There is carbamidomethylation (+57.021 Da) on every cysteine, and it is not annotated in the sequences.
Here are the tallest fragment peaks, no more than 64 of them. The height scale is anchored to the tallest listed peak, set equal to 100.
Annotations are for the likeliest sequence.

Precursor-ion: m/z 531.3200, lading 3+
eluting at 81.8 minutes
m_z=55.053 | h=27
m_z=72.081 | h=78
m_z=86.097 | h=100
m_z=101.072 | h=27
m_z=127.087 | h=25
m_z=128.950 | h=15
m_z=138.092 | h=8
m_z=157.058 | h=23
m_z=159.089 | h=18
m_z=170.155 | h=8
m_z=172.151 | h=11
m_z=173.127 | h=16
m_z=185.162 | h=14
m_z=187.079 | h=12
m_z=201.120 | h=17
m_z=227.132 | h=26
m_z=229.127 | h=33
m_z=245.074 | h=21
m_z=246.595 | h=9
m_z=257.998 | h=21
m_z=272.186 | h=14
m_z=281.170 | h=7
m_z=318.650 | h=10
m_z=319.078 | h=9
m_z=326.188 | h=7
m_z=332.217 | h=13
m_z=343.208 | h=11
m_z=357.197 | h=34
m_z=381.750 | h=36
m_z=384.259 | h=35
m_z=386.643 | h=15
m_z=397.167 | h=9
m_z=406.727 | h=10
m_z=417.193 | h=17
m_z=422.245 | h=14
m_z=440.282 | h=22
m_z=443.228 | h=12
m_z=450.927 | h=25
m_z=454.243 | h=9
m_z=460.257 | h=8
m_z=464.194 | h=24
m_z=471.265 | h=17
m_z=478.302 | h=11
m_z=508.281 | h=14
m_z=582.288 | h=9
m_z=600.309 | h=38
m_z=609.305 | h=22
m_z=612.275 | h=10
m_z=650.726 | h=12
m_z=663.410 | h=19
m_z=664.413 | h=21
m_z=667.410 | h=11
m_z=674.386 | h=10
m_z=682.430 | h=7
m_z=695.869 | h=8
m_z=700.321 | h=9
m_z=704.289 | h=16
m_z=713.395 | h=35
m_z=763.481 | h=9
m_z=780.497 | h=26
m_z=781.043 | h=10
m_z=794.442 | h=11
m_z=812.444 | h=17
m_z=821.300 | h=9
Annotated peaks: 86.097 imm(L/I) | 72.081 imm(V) | 600.309 y5 | 381.750 b7-H2O 2+ | 713.395 y6 | 384.259 b3 | 357.197 y6 2+ | 780.497 b7 | 127.087 b2-H2O 2+ | 440.282 b8 2+ | 664.413 b6-NH3 | 663.410 b6-H2O | 201.120 int. VT | 471.265 y4 | 812.444 y7 | 173.127 int. VT-CO | 332.217 b6-H2O 2+ | 343.208 y3 | 794.442 y7-H2O | 406.727 y7 2+ | 582.288 y5-H2O | 454.243 y4-NH3 | 763.481 b7-NH3 | 326.188 y3-NH3
Proposed peptide: VK[Carbamyl]IPVTVVIEQAPR
Estimated probability: 0.25
Next best: [Carbamyl]-VKIPVTVVIEQAPR 0.15
Positional isomers that this scan does not fully resolve.
Neutral mass: 1590.938 Da

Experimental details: Sampled organism(s): Haloferax mediterranei ATCC 33500. Recorded for this sample: strain: R-4 (ATCC 33500); material: membrane fraction (detergent micelles); genotype: wild type; treatment: anaerobic with 50 mM nitrate (denitrifying); time: 6 days anaerobic incubation; medium: 20% salt water with 0.5% yeast extract; extract: Triton X-100 solubilised membrane proteins; method: reversed-phase peptide LC, positive ESI QTOF, Auto MS/MS. Enzymatic digestion was performed using trypsin. Fragmentation used: CID.